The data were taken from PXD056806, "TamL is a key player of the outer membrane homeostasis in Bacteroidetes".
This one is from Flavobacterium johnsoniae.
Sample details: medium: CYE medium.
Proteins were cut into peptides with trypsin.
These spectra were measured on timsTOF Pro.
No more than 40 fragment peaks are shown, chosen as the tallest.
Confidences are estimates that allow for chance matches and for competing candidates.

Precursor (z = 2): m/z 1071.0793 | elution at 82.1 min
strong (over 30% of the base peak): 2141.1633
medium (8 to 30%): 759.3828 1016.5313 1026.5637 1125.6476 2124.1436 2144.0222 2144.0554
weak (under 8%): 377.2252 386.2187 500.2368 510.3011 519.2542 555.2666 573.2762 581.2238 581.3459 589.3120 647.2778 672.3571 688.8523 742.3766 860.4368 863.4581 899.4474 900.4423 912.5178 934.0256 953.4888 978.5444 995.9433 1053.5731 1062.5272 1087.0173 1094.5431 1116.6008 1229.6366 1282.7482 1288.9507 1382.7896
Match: TSSLEQLTGVVNPLIWEVR
Confidence in the match: 90%
Mods: none | Calculated mass: 2140.1528 Da | Precursor mass error: -4.1 ppm | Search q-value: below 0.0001 | From protein: Starch-binding associating with outer membrane (SAMN05444388_102377, A0A1M5J402) | Taxon: Flavobacterium johnsoniae
Marked peaks: 500.2368 b5-18 | 589.3120 y4 | 742.3766 b7-17 | 759.3828 b7 | 860.4368 b8 | 899.4474 b9-18 | 900.4423 b9-17 | 912.5178 y7 | 1016.5313 b10 | 1026.5637 y8 | 1125.6476 y9 | 1229.6366 b12 | 1382.7896 y12 | 2141.1633 parent